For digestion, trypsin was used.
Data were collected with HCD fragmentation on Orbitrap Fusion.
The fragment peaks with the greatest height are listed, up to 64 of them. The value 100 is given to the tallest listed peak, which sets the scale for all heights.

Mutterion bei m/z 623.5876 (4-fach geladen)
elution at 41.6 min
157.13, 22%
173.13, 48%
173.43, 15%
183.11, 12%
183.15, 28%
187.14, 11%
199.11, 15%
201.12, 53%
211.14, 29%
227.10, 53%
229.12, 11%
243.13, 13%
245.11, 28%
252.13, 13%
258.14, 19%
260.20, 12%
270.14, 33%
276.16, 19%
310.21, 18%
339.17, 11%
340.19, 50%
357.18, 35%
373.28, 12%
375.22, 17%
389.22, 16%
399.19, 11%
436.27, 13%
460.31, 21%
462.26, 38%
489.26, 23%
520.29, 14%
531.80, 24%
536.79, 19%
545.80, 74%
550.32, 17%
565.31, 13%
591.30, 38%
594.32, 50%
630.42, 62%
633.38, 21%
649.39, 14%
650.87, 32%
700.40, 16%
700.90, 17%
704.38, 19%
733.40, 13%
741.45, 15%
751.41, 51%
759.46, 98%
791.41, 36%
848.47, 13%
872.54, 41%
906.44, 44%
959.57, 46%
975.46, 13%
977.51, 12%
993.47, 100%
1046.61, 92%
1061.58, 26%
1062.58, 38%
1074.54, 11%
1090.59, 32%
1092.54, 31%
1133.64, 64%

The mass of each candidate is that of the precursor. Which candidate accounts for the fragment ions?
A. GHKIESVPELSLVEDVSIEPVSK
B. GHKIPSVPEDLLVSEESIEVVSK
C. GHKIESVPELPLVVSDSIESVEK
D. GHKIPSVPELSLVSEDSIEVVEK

Answer: C
Number of matched b and y ions: 8 for A, 1 for B, 20 for C and 3 for D.

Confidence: 0.99
Annotated peaks: 258.14 [y(2)-H2O]; 276.16 [y(2)]; 310.21 [int PLV]; 340.19 [int PEL]; 375.22 [y(3)]; 436.27 [b(4)]; 462.26 [y(4)]; 489.26 [b(9)^2+]; 536.79 [b(10)-H2O^2+]; 545.80 [b(10)^2+]; 550.32 [int PELPL]; 565.31 [b(5)]; 591.30 [y(5)]; 594.32 [b(11)^2+]; 649.39 [int PELPLV]; 650.87 [b(12)^2+]; 700.40 [b(13)^2+]; 700.90 [b(13)^2+ isotope]; 704.38 [y(6)]; 733.40 [b(7)-H2O]; 751.41 [b(7)]; 791.41 [y(7)]; 848.47 [b(8)]; 906.44 [y(8)]; 975.46 [y(9)-H2O]; 977.51 [b(9)]; 993.47 [y(9)]; 1074.54 [y(10)-H2O]; 1090.59 [b(10)]; 1092.54 [y(10)]